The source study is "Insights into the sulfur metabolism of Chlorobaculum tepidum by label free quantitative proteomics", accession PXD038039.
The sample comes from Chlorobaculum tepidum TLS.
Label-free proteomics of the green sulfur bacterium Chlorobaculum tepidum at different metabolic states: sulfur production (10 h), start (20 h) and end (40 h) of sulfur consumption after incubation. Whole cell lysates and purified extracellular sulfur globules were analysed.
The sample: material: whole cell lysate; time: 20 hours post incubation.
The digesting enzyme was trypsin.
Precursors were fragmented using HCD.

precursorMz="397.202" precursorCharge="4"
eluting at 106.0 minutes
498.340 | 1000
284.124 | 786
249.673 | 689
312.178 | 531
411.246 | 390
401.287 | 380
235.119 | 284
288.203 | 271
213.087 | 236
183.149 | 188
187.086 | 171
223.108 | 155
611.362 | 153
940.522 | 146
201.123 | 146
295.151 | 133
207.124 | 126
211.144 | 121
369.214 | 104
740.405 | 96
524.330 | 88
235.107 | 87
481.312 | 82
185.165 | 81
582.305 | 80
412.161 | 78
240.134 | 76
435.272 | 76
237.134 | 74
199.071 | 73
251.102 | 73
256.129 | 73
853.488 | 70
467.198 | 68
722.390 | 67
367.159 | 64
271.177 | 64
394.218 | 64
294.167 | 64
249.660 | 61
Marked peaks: 312.18 is y(2) +HR | 411.25 is y(3) +V | 524.33 is y(4) +L | 611.36 is y(5) +S | 740.41 is y(6) +E | 853.49 is y(7) +I | 940.52 is y(8) +S | 412.16 is b(4) | 367.16 is b(7) 2+ +PHS | 294.17 is y(2)-H2O | 295.15 is y(2)-NH3 | 394.22 is y(3)-NH3 | 722.39 is y(6)-H2O
Candidates: {"WN[Ammonia-loss]GAPHSIESLVHR": "leaning"}
Observed mass: 1584.779 Da